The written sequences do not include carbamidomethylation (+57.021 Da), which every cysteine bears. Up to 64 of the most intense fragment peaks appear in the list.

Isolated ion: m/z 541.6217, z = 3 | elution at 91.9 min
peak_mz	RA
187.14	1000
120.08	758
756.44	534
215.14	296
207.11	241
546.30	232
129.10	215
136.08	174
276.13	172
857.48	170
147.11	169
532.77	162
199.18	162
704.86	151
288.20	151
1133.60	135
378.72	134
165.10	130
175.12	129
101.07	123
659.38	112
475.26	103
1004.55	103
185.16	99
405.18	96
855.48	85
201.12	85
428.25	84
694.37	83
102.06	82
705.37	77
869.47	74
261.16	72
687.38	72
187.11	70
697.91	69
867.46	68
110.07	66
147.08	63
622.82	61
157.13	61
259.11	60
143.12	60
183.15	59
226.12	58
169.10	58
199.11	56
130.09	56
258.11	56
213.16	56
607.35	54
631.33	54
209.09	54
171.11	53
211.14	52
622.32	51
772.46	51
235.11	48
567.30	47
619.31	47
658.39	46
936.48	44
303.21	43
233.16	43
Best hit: TLFQEFTPLAGDRK
Conf.: 99%
Modifications: none
Chemical formula: C74H115N19O22
Precursor error: -1.9 ppm
Backbone bonds with an ion: 11 of 13
Precursor neutral mass: 1621.843 Da
Residues whose order the peaks leave open: T1-L2, G11-D12
Ion assignments: 147.11 = y1, 303.21 = y2, 475.26 = y4, 546.30 = y5, 659.38 = y6, 756.44 = y7, 378.72 = y7^2+, 857.48 = y8, 1004.55 = y9, 1133.60 = y10, 567.30 = y10^2+, 631.33 = y11^2+, 704.86 = y12^2+, 215.14 = b2, 619.31 = b5, 129.10 = y1-H2O, 130.09 = y1-NH3, 622.32 = y11-H2O^2+, 622.82 = y11-NH3^2+, 187.14 = a2, 171.11 = internal-TP-CO, 183.15 = internal-PL-CO, 199.11 = internal-TP, 211.14 = internal-PL, 233.16 = internal-LF-CO, 258.11 = internal-QE, 261.16 = internal-LF, 276.13 = internal-FQ, 405.18 = internal-FQE, 101.07 = immonium Q, 102.06 = immonium E, 120.08 = immonium F

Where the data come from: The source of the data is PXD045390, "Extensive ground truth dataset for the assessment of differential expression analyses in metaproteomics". Digestion of the proteins employed trypsin. Data were collected with HCD fragmentation on Orbitrap Exploris 480.